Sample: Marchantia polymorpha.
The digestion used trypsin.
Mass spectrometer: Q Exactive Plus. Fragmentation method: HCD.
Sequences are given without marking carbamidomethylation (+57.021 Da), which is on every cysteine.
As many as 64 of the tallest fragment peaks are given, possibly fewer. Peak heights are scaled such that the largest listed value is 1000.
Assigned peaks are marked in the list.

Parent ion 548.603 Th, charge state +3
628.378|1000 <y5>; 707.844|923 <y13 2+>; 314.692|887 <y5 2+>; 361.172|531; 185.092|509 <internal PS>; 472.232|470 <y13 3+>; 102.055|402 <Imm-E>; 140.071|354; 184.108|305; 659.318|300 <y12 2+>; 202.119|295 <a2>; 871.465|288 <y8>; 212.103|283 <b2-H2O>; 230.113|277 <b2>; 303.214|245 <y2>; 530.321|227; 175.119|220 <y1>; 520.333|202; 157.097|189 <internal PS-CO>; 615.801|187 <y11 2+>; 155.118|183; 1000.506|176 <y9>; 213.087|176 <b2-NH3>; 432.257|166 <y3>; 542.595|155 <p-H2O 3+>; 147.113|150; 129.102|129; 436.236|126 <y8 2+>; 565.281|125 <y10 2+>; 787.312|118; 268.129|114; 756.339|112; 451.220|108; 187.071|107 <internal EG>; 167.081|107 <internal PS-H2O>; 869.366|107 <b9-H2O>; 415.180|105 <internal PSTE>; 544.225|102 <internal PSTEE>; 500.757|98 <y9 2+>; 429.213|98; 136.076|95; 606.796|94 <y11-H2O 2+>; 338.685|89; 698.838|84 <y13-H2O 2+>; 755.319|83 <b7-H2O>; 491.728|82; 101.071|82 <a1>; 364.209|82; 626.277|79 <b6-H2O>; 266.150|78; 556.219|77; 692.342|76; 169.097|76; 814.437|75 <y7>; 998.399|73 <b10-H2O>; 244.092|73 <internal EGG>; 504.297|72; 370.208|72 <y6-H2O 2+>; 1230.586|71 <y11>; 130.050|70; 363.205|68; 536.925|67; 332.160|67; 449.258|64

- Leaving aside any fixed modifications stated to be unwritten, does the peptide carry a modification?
  None to report.

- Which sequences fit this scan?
  QTPSTEEGGEPVEKR
Estimated probability: 99%